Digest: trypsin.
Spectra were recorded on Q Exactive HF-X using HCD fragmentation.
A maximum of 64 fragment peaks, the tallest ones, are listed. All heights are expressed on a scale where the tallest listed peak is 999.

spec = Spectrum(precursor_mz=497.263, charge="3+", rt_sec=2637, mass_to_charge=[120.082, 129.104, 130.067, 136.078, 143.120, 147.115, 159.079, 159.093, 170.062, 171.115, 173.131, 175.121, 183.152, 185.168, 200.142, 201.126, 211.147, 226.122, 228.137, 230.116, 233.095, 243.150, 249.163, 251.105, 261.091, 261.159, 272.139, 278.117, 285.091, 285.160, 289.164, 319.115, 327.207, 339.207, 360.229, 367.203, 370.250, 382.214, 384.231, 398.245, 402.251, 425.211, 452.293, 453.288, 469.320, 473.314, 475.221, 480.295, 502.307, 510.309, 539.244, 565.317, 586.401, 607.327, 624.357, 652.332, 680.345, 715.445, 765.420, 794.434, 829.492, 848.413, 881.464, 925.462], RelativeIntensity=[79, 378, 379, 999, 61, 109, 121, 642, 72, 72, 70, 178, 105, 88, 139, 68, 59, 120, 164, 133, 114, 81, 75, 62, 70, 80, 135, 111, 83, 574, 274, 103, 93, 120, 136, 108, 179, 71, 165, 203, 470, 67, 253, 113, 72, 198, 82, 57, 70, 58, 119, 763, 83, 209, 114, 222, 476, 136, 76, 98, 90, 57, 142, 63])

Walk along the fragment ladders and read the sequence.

Precursor: m/z 497.263; charge: 3+; neutral mass: 1488.767 Da.

y series, read from the C-terminus, starting from water plus a proton (19.018):
y1 175.121: +156.103 = R
y2 289.164: +114.043 = N
y3 402.251: +113.087 = L/I
y4 565.317: +163.066 = Y
y5 680.345: +115.028 = D
Subtract the last y ion from the whole peptide (MH+): 809.43 = residues left unassigned

The b ions, taken from the N-terminus, build up from a proton (1.007):
b2 243.150: +242.143 = tentatively E + L/I, or K + N, order unknown
b4 453.288: +210.138 = tentatively L/I + P, order unknown
b5 510.309: +57.021 = G
b6 624.357: +114.048 = N
b8 925.462: +301.105 = tentatively D + W, order unknown

Given the precursor mass, the b ion at 624.357 and the y ion at 680.345 break bonds that are 186.08 apart: W

Reading, N- to C-terminus: [gap 242.143][gap 210.138]GNWDYLNR (unresolved stretches are given as masses). L is written for L/I.

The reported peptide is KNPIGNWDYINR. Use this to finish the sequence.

Gap 242.143 -> KN (242.138)
Gap 210.138 -> PI (210.137)
The whole peptide comes to 1488.747 Da, against 1488.767 measured.

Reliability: 99%
Explained peaks: 175.121 [y1], 289.164 [y2], 402.251 [y3], 565.317 [y4], 680.345 [y5], 243.150 [b2], 453.288 [b4], 510.309 [b5], 624.357 [b6], 925.462 [b8], 272.139 [y2-NH3], 848.413 [y6-H2O], 226.122 [b2-NH3], 607.327 [b6-NH3], 143.120 [internal-IG-CO], 171.115 [internal-IG], 183.152 [internal-PI-CO], 200.142 [internal-IN-CO], 211.147 [internal-PI], 228.137 [internal-IN], 285.160 [internal-IGN], 382.214 [internal-NPIG], 136.078 [imm. Y], 159.093 [imm. W]